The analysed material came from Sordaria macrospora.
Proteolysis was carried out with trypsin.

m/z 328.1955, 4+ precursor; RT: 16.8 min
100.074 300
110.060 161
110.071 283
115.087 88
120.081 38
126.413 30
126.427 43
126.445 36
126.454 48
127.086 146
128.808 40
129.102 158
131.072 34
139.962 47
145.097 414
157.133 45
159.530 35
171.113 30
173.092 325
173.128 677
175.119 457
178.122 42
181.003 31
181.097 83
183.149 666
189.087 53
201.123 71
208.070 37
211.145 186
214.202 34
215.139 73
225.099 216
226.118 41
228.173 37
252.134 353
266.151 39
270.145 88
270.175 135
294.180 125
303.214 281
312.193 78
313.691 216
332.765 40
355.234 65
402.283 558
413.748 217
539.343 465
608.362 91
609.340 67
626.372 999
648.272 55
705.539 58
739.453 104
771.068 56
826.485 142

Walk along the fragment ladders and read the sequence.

Converting the precursor at m/z 328.1955 (4+) to neutral mass gives 1308.753 Da.

y-ion series, C-terminus onward, starting at 19.018 (water plus a proton):
y1 175.119: +156.101 = R
y2 303.214: +128.095 = K
y3 402.283: +99.069 = V
y4 539.343: +137.060 = H
y5 626.372: +87.029 = S
y6 739.453: +113.081 = L/I
y7 826.485: +87.032 = S
Between the last y ion and the whole peptide (MH+): 483.28 = a gap (residues unknown)

b ions in order from the N-terminus, measured from a proton (1.007):
b2 173.092: +172.085 = a gap that could be A + T
b3 270.145: +97.053 = P

Given the precursor mass, the b ion at 270.145 and the y ion at 826.485 break bonds that are 214.14 apart: a gap that could be L/I + T

Sequence with mass gaps: <172.085>P<214.14>SLSHVKR. Leu and Ile weigh the same, so both are written L.

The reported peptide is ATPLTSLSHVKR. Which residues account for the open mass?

Gap 172.085 -> AT (172.085)
Gap 214.14 -> LT (214.132)
The whole peptide comes to 1308.751 Da, against 1308.753 measured.

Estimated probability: 0.99
Assignments: 110.07 -> immonium H | 145.10 -> a2 | 173.09 -> b2 | 173.13 -> SL-CO internal | 175.12 -> y1 | 183.15 -> PL-CO internal | 189.09 -> TS internal | 201.12 -> SL internal | 211.15 -> PL internal | 215.14 -> LT internal | 225.10 -> SH internal | 252.13 -> b3-H2O | 270.15 -> b3 | 270.18 -> y4^2+ | 294.18 -> TPL-H2O internal | 303.21 -> y2 | 312.19 -> TPL internal | 313.69 -> y5^2+ | 402.28 -> y3 | 413.75 -> y7^2+ | 539.34 -> y4 | 608.36 -> y5-H2O | 626.37 -> y5 | 739.45 -> y6 | 826.49 -> y7